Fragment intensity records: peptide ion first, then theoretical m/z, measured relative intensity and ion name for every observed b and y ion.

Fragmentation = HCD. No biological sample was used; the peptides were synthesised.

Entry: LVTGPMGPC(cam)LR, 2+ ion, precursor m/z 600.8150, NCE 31
175.119 93 y1
213.160 398 b2
371.229 20 b4
415.704 598 y7++
444.215 198 y8++
494.739 165 y9++
545.286 232 y4
602.308 556 y5
733.348 202 y6
830.401 518 y7
887.423 472 y8
988.470 999 y9
1087.539 52 y10

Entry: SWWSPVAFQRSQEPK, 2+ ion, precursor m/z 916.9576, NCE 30
147.113 77 y1
244.166 987 y2
274.119 911 b2
373.208 29 y3
460.198 281 b3
547.230 175 b4
588.299 36 y5
643.846 696 y11++
687.362 460 y12++
744.400 85 y6
780.402 629 y13++
843.905 27 b14++
872.458 144 y7
873.442 128 y14++
1019.527 254 y8
1090.564 285 y9
1189.632 105 y10
1245.616 40 b10
1286.685 999 y11
1373.717 501 y12
1460.707 43 b12
1559.797 136 y13
1589.750 350 b13

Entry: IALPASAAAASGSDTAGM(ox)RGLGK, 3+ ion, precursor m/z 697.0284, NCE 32
147.113 51 y1
185.128 999 b2
204.134 72 y2
298.213 125 b3
374.240 32 y4
453.745 40 y9++
554.774 15 y11++
583.285 65 y12++
626.801 135 y13++
662.320 178 y14++
697.838 319 y15++
733.357 275 y16++
734.398 119 y7
768.875 181 y17++
805.435 57 y8
812.391 468 y18++
847.910 312 y19++
896.436 950 y20++
906.483 122 y9
952.978 86 y21++
988.497 41 y22++
1021.510 42 y10
1108.542 40 y11
1165.563 109 y12
1252.595 161 y13
1323.632 129 y14
1394.669 73 y15
1465.706 46 y16

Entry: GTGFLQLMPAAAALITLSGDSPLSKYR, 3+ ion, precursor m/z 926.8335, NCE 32
159.076 46 b2
175.119 65 y1
216.098 42 b3
338.182 65 y2
363.166 213 b4
425.743 26 y7++
466.277 28 y3
476.250 165 b5
483.256 10 y8++
511.767 9 y9++
553.309 49 y4
555.283 51 y10++
604.309 82 b6
611.825 23 y11++
662.349 42 y12++
717.393 111 b7
718.891 27 y13++
763.446 90 y6
775.433 28 y14++
810.951 27 y15++
846.470 38 y16++
848.433 90 b8
850.478 230 y7
881.989 49 y17++
917.507 26 y18++
966.033 999 y19++
1022.527 222 y9
1031.554 455 y20++
1087.560 14 b11
1088.096 274 y21++
1109.559 326 y10
1152.125 200 y22++
1158.598 9 b12
1208.667 77 y23++
1222.643 126 y11
1229.635 36 b13
1323.690 332 y12
1342.719 15 b14
1436.774 164 y13
1549.858 74 y14
1620.896 49 y15
1691.933 32 y16
1762.970 8 y17
1931.060 31 y19

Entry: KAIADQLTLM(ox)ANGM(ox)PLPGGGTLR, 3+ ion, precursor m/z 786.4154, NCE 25
175.119 36 y1
200.139 23 b2
329.188 176 y7++
434.256 97 y9++
503.294 28 y5
507.774 51 y10++
551.302 19 b10++
560.315 35 y6
628.824 25 y13++
643.842 36 b12++
657.368 999 y7
672.353 158 b13++
702.342 64 y14++
745.871 115 b14++
758.884 38 y15++
794.397 37 b15++
841.478 68 b8
867.505 707 y9
954.562 80 b9
1071.562 58 y11
1101.597 47 b10
1172.634 42 b11
1490.734 60 b14

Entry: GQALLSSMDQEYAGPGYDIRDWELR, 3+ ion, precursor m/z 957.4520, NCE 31
175.119 163 y1
186.087 130 b2
257.124 268 b3
288.203 266 y2
370.208 377 b4
483.293 83 b5
494.272 141 y7++
603.325 305 y4
657.357 28 b7
710.354 93 y11++
738.865 189 y12++
774.384 143 y13++
855.915 260 y14++
920.437 130 y15++
984.466 478 y16++
987.537 215 y7
1041.979 308 y17++
1107.500 214 y18++
1151.016 454 y19++
1194.532 999 y20++
1251.074 494 y21++

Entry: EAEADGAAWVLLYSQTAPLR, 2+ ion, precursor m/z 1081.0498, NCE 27
175.119 73 y1
201.087 126 b2
288.203 19 y2
330.130 78 b3
385.256 632 y3
401.167 33 b4
456.293 267 y4
516.194 105 b5
557.341 139 y5
573.215 82 b6
644.252 279 b7
685.399 166 y6
715.289 320 b8
772.431 552 y7
901.369 265 b9
935.495 840 y8
1000.437 274 b10
1048.579 604 y9
1113.521 134 b11
1161.663 999 y10
1226.605 124 b12
1260.731 617 y11
1389.668 61 b13
1446.810 619 y12
1517.848 411 y13
1588.885 53 y14
1645.906 128 y15

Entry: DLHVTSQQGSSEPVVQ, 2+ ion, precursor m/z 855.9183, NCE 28
147.076 639 y1
229.118 64 b2
246.145 999 y2
345.213 14 y3
366.177 168 b3
442.266 839 y4
455.225 21 b8++
465.246 190 b4
483.736 52 b9++
527.252 57 b10++
566.293 147 b5
570.768 16 b11++
571.309 29 y5
635.289 97 b12++
653.325 56 b6
658.341 6 y6
683.815 144 b13++
733.350 92 b14++
745.373 13 y7
781.384 112 b7
782.884 50 b15++
798.405 30 y15++
802.394 18 y8
909.442 201 b8
930.453 11 y9
966.464 82 b9
1053.496 136 b10
1140.528 60 b11
1269.571 494 b12
1366.623 11 b13
1465.692 78 b14
1564.760 5 b15

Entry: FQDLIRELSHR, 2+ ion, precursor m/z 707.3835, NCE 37
175.119 999 y1
276.134 220 b2
312.178 96 y2
391.161 422 b3
399.210 164 y3
455.764 44 y7++
512.307 988 y8++
569.820 113 y9++
617.329 12 b5
620.328 41 b10++
633.849 66 y10++
641.337 235 y5
773.430 131 b6
797.438 15 y6
902.473 138 b7
1015.557 111 b8
1102.589 203 b9
1239.648 256 b10

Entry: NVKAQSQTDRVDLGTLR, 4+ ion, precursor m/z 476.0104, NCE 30
175.119 154 y1
214.119 70 b2
223.640 9 y4++
288.203 54 y2
314.674 12 b6++
378.704 10 b7++
389.251 78 y3
413.251 33 b4
446.272 189 y4
448.229 44 b12+++
454.244 48 y12+++
465.280 122 y8++
485.923 10 b13+++
496.930 8 y13+++
522.793 198 y9++
541.309 36 b5
559.356 145 y5
563.308 405 y15+++
573.317 999 y10++
596.331 96 y16+++
628.341 79 b6
637.347 179 y11++
671.839 151 b12++
674.383 36 y6
680.863 213 y12++
744.892 91 y13++
780.410 173 y14++
807.416 11 b15++

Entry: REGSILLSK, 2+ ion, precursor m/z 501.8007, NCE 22
147.113 301 y1
234.145 824 y2
328.690 47 b6++
347.229 238 y3
385.232 117 b7++
428.748 57 b8++
543.289 207 b5
656.373 556 b6
769.457 999 b7
856.489 525 b8

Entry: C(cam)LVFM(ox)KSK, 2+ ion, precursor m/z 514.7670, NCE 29
147.113 86 y1
234.145 132 y2
274.122 773 b2
328.675 24 y5++
362.240 122 y3
373.190 289 b3
378.210 37 y6++
434.752 64 y7++
509.275 155 y4
520.259 27 b4
656.344 690 y5
667.294 23 b5
755.412 999 y6
868.496 93 y7
882.421 34 b7